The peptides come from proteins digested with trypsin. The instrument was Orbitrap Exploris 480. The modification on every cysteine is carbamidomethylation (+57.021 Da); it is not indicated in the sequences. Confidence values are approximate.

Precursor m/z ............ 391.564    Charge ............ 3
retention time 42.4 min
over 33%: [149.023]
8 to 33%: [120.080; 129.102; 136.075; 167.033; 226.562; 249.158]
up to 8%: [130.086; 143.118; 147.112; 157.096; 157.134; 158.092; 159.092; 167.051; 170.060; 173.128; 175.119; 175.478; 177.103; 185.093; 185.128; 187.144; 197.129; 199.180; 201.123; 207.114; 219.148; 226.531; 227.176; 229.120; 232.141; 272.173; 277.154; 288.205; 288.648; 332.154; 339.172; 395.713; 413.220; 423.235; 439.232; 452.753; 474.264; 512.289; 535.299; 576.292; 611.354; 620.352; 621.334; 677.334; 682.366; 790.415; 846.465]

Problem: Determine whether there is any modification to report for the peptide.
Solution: Nope.

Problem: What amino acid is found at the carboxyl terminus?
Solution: Arginine, written R.

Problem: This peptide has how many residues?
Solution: 10 residues in total.

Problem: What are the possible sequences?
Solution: GVLLITHYTR - secure, 99%

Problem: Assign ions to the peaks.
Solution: a2 at 129.10; imm. Y at 136.08; b2 at 157.10; y1-NH3 at 158.09; y1 at 175.12; y4++ at 288.65; y5++ at 339.17; y6++ at 395.71; y3 at 439.23; y4 at 576.29; y5 at 677.33; y6 at 790.42

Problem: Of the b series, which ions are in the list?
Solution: b2.

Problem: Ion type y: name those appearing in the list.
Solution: y1, y3, y4, y5 and y6.

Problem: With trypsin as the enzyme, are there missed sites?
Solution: The peptide contains none.

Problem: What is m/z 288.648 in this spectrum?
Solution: What appears at m/z 288.648 is y4++, namely the last 4 residues (HYTR), charge 2+.